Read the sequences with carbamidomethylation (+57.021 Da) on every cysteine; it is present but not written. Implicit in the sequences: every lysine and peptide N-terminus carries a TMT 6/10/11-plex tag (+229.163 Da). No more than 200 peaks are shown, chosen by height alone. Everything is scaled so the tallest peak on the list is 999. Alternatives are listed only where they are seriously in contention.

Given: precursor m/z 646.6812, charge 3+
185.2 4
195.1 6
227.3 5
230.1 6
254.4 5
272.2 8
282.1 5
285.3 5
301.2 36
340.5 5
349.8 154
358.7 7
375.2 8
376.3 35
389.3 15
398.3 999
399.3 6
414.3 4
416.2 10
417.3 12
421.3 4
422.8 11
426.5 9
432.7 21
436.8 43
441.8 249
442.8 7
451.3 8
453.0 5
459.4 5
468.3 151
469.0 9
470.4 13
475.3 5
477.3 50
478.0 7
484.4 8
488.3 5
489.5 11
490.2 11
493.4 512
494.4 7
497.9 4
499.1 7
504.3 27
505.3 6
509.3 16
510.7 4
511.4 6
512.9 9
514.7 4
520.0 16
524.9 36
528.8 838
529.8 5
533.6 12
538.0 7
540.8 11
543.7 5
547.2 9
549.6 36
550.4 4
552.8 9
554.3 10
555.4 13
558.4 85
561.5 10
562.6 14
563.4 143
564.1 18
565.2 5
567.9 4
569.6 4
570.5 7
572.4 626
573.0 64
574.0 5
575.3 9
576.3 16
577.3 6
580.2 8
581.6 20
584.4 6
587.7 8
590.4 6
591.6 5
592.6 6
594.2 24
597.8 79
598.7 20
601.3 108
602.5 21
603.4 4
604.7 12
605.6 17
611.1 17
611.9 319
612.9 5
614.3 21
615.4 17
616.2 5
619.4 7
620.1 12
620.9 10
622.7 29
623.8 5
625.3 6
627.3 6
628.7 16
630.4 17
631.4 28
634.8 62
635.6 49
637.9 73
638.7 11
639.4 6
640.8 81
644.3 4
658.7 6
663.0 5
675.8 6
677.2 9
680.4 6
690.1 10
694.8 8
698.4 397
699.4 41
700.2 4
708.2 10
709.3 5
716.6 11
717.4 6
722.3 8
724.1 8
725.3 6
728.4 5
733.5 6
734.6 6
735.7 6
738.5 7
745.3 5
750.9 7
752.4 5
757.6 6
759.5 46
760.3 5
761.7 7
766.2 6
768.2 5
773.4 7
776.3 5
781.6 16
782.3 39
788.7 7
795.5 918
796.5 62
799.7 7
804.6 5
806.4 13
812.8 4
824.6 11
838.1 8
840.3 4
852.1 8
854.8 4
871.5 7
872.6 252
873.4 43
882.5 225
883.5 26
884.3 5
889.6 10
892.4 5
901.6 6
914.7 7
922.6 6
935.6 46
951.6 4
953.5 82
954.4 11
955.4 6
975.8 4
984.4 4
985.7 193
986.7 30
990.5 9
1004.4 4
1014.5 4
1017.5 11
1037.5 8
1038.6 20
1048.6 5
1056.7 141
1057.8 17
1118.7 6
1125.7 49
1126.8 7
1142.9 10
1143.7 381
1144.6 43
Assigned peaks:
y6 504.3
y7 +P 601.3
y7++ 301.2
y8 +P 698.4
y8++ 349.8
y9 +P 795.5
y9++ 398.3
y10 +S 882.5
y10++ 441.8
y11 +A 953.5
y11++ 477.3
b4 759.5
b5 +L 872.6
b6 +L 985.7
b6++ 493.4
b7 +A 1056.7
b7++ 528.8
b8 +S 1143.7
b8++ 572.4
y11-H2O 935.6
y11-H2O++ 468.3
y12-H2O++ 524.9
b7-H2O 1038.6
b8-H2O 1125.7
b8-H2O++ 563.4
b9-H2O++ 611.9
precursor-H2O+++ 640.8
y6 iso1 505.3
y7 iso1 602.5
y8 iso1 699.4
y9 iso1 796.5
b5 iso1 873.4
y10 iso1 883.5
y11 iso1 954.4
b6 iso1 986.7
b7 iso1 1057.8
b8-H2O iso1 1126.8
b8 iso1 1144.6
Best candidate: WLDDLLASPPPSGGGAR
Est. probability: 99%
PTMs: only the fixed ones
Formula: C84[13C]4H137N22[15N]O26
Precursor error: +0.4 ppm
Share of listed intensity explained: 80%
Backbone bonds with an ion: 8 of 16
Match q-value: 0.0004
From protein: 182 kDa tankyrase-1-binding protein (TNKS1BP1, Q9C0C2)
Protein positions: 684-700
Organism: Homo sapiens

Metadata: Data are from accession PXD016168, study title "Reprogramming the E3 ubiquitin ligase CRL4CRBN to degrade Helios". The sample material stems from Homo sapiens. Sample conditions: run type: fraction series; strain: Jurkat; material: cells; health: T-cell acute lymphoblastic leukemia cell line; time: 4 hours; tmt channels: vehicle (DMSO) x3, ALV1 1 µM, ALV2 1 µM; fraction: 11. The proteins underwent trypsin digestion. Mass spectrometer Orbitrap Fusion Lumos, fragmentation CID. Fragment m/z values are accurate only to about 0.5.